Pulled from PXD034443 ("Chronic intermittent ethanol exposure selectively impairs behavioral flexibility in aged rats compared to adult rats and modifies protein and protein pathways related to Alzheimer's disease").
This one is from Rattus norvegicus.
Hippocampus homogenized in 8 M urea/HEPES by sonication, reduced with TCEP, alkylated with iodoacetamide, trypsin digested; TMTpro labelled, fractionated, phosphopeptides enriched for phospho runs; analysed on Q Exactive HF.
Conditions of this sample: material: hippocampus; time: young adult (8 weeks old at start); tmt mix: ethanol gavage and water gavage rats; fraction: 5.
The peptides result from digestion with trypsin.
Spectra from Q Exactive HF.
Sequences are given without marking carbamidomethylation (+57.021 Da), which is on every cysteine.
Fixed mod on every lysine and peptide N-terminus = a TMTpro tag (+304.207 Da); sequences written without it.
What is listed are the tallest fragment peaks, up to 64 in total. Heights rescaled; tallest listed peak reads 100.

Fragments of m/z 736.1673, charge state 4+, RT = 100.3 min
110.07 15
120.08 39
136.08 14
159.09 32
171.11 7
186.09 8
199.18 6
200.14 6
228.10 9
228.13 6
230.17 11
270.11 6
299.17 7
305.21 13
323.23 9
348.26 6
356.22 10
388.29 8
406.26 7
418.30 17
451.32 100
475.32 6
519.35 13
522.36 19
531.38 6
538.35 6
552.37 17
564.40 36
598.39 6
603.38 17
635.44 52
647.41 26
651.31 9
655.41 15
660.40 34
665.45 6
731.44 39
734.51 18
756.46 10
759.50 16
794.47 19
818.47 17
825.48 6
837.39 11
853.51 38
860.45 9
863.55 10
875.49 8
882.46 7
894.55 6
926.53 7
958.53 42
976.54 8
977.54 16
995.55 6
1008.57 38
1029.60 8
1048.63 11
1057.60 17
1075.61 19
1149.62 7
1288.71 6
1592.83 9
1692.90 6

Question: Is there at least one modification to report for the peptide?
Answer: No reportable modification.

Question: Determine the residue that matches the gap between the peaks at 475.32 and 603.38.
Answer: It works out to 128.06, which fits glutamine (Q) (residue mass 128.06).

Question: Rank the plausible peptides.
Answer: IGQGASGTVFTATDVALGQEVAIK
How sure: 0.99

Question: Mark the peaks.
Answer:
451.32,y1
564.40,y2
635.44,y3
734.51,y4
863.55,y5
1048.63,y7
418.30,b1
475.32,b2
603.38,b3
660.40,b4
731.44,b5
818.47,b6
875.49,b7
976.54,b8
1075.61,b9
958.53,b8-H2O
1057.60,b9-H2O
1592.83,b14-H2O
171.11,internal-VA
186.09,internal-GQ
299.17,internal-LGQ
120.08,imm(F)
305.21,whole tag